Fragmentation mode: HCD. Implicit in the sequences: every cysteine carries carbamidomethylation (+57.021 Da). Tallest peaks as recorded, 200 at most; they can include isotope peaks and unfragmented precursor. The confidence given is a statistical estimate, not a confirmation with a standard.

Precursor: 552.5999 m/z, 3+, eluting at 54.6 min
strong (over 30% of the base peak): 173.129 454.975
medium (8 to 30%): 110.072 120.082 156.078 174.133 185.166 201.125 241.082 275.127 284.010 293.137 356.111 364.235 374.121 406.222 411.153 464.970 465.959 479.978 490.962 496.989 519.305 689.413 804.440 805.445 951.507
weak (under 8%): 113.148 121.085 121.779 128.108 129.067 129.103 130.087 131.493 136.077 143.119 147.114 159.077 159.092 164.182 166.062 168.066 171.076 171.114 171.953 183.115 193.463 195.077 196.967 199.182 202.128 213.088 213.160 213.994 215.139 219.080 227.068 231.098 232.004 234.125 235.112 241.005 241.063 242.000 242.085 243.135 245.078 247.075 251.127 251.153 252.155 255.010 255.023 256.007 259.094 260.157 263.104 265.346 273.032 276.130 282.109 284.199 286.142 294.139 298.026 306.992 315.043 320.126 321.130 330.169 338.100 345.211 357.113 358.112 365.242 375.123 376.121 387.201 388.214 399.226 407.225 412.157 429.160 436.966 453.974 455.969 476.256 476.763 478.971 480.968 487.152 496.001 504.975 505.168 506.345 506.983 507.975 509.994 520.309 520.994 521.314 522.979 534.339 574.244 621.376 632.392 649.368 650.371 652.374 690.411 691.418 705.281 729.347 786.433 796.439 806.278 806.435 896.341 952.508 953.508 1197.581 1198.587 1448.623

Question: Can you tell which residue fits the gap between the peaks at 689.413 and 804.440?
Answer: Between the peaks lies a gap of 115.027, matching aspartate (D), for which the residue mass is 115.027.

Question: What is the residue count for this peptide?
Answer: The peptide has 14 residues.

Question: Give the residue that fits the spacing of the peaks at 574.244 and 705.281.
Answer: A gap of 131.037 fits methionine (M), residue mass 131.040.

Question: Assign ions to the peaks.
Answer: {"156.078": "y_1 +H", "293.137": "y_2 +H", "406.222": "y_3 +L", "519.305": "y_4 +I", "260.157": "y_4 2+", "632.392": "y_5 +L", "689.413": "y_6 +G", "345.211": "y_6 2+", "804.440": "y_7 +D", "951.507": "y_8 +F", "476.256": "y_8 2+", "1197.581": "y_10 +DM", "201.125": "b_2 +SL", "330.169": "b_3 +E", "574.244": "b_5 +ED", "705.281": "b_6 +M", "275.127": "y_2-H2O", "388.214": "y_3-H2O", "786.433": "y_7-H2O", "183.115": "b_2-H2O", "173.129": "a_2", "143.119": "GL-CO internal", "171.114": "GL internal", "215.139": "LE-CO internal", "219.080": "DM-CO internal", "227.068": "ED-H2O internal", "231.098": "EE-CO internal", "241.082": "EE-H2O internal", "243.135": "LE internal", "245.078": "ED internal", "247.075": "DM internal", "251.153": "LH internal", "259.094": "EE internal", "263.104": "FD internal", "284.199": "GLI internal", "286.142": "DGL internal", "320.126": "FDG internal", "356.111": "EED-H2O internal", "364.235": "ILH internal", "374.121": "EED internal", "376.121": "EDM internal", "399.226": "DGLI internal", "110.072": "imm(H)", "120.082": "imm(F)", "121.085": "imm(F) isotope", "174.133": "a_2 isotope", "202.128": "b_2 isotope", "242.085": "EE-H2O internal isotope", "252.155": "LH internal isotope", "276.130": "y_2-H2O isotope", "294.139": "y_2 isotope", "357.113": "EED-H2O internal isotope", "365.242": "ILH internal isotope", "375.123": "EED internal isotope", "407.225": "y_3 isotope", "520.309": "y_4 isotope", "521.314": "y_4 2nd isotope", "690.411": "y_6 isotope", "691.418": "y_6 2nd isotope", "805.445": "y_7 isotope", "952.508": "y_8 isotope", "953.508": "y_8 2nd isotope", "1198.587": "y_10 isotope"}

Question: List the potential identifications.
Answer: SLEEDMFDGLILHH
Match confidence: near certain

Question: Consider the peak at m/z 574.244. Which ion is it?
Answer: Assignment for m/z 574.244: b_5, i.e. the first 5 residues (SLEED), charge 1+.

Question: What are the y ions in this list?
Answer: y1, y2, y3, y4, y5, y6, y7, y8 and y10.